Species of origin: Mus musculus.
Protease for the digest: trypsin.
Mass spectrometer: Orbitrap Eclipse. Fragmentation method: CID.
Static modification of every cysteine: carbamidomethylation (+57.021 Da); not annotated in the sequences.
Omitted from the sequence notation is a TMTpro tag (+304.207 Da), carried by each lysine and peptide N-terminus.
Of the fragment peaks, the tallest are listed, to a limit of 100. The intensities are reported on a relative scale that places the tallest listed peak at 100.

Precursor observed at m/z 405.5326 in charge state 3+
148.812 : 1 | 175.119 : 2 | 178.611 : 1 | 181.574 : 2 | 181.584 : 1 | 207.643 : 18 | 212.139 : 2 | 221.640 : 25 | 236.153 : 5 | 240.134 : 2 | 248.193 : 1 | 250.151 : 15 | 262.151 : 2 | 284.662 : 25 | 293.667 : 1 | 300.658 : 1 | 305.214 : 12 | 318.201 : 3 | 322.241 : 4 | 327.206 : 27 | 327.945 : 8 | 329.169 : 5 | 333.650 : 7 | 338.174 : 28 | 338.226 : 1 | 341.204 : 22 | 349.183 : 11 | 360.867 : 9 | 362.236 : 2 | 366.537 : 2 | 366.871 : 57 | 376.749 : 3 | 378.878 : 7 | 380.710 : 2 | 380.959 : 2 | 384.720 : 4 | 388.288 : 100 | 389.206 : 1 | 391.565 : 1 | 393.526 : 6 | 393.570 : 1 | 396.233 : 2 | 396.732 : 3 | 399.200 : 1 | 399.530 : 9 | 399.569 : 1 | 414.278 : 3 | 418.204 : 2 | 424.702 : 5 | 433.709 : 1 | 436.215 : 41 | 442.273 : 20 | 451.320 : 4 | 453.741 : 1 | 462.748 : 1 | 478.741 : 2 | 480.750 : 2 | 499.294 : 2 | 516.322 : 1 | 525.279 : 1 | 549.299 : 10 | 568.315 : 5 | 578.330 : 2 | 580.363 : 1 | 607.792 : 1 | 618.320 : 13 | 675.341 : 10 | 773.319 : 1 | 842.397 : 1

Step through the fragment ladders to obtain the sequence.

The precursor's neutral mass is 1213.576 Da, given m/z 405.5326 and charge 3+.

Reading the y ions from the C-terminus, with water plus a proton (19.018) as the start:
y1 175.119: +156.101 = R
y2 262.151: +87.032 = S
y3 349.183: +87.032 = S
y4 436.215: +87.032 = S
y5 549.299: +113.084 = L/I
y ion 773.319: +224.020 = a gap of unknown composition
Going from the last y ion to the whole peptide (MH+): 441.26 = H with the terminal +304.21

b ions: N-terminus first, starting mass one proton (1.007):
b1 442.273: +441.266 = H with the terminal +304.21
b2 499.294: +57.021 = G

b 499.294 plus y 549.299 differs from the neutral mass plus two protons by 167.00 = S(+79.97)

Result: HGS[Phospho]LSSSR, 1213.578 Da (calculated). Note that the steps do not separate L from I.

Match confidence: very high, 99%
Explained peaks: 175.119 = y(1), 221.640 = b(1)²⁺, 250.151 = b(2)²⁺, 262.151 = y(2), 284.662 = b(3)-H3PO4²⁺, 305.214 = intact tag, 333.650 = b(3)²⁺, 338.174 = y(7)-H3PO4²⁺, 341.204 = b(4)-H3PO4²⁺, 349.183 = y(3), 384.720 = b(5)-H3PO4²⁺, 399.530 = prec-H2O³⁺, 414.278 = a(1), 418.204 = y(4)-H2O, 424.702 = b(5)-H2O²⁺, 433.709 = b(5)²⁺, 436.215 = y(4), 442.273 = b(1), 499.294 = b(2), 549.299 = y(5), 568.315 = b(3)-H3PO4, 607.792 = prec²⁺, 618.320 = y(6)-H3PO4, 675.341 = y(7)-H3PO4, 773.319 = y(7)